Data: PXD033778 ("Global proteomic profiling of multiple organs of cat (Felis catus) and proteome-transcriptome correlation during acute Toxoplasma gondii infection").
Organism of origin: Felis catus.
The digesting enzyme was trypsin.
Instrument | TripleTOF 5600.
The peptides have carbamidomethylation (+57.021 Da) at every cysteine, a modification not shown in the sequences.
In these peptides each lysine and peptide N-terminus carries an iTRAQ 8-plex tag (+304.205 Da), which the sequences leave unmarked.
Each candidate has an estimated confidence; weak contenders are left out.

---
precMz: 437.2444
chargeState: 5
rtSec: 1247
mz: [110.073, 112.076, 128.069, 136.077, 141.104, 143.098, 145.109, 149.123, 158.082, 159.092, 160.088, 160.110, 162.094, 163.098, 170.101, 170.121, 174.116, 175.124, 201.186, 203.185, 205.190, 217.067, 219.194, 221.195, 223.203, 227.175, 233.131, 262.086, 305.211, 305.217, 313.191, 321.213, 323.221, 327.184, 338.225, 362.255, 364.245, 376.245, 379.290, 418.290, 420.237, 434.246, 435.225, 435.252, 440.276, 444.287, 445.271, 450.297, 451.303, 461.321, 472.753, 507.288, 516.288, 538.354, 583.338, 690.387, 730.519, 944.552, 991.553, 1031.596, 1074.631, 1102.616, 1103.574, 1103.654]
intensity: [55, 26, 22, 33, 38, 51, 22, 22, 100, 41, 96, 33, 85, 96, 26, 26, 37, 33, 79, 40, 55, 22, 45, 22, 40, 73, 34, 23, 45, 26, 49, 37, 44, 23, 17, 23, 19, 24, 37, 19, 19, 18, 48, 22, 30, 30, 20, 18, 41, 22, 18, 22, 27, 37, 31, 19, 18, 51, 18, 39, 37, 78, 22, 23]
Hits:
- RPISADSAIM[Oxidation]NPASK (90%)
Calculated mass: 2181.2037 Da
Intensity explained: 14%
Bond coverage: 5 of 14
Protein match: Clathrin heavy chain (CLTC, A0ABI7Z5T9)
Residues: 64-78
Organism: Felis catus
Precursor neutral mass: 2181.186 Da
Order taken from the database: P2-D6, I9-A13, S14-K15
Assigned peaks: b8 = 1102.616, b6 = 944.552, b7 = 1031.596, y2 = 538.354, a8 = 1074.631, b7^2 = 516.288, whole tag = 305.217, b1 = 461.321, b7-H2O^2 = 507.288